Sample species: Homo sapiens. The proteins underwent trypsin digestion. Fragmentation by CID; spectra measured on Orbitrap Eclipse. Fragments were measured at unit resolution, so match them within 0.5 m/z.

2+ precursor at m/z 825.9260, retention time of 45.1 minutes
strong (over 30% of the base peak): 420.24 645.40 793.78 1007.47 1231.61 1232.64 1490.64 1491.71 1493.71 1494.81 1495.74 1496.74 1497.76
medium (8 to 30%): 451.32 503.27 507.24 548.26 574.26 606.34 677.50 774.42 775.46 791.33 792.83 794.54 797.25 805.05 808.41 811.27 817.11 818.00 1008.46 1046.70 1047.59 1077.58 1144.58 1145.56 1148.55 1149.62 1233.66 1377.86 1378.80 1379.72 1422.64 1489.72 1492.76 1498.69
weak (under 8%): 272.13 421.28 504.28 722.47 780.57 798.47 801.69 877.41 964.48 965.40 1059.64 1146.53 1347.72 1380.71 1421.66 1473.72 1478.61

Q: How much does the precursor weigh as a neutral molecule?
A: First m/z − 1.00728, then × 2: 1649.837 Da.

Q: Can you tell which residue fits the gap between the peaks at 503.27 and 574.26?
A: The spacing of 70.99 matches alanine (A), whose residue mass is 71.04.

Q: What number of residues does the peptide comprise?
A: Length: 13 residues.

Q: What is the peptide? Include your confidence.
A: (tmtpro)-DSPC(cam)LSIAGPSSR (prob. 99%)

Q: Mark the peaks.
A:
ion	m/z
y5+	503.27
y6+	574.26
y8+	774.42
y11+	1144.58
y12+	1231.61
b1+	420.24
b2+	507.24
b5+	877.41
b6+	964.48
b7+	1077.58
b8+	1148.55
b7-H2O+	1059.64
precursor-H2O++	817.11
b1+ iso1	421.28
y11+ iso1	1145.56

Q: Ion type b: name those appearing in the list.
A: b1, b2, b5, b6, b7 and b8.

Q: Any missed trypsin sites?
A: It has none.

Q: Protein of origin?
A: BTB/POZ domain-containing protein 8 (BTBD8, Q5XKL5), residues 716 to 728.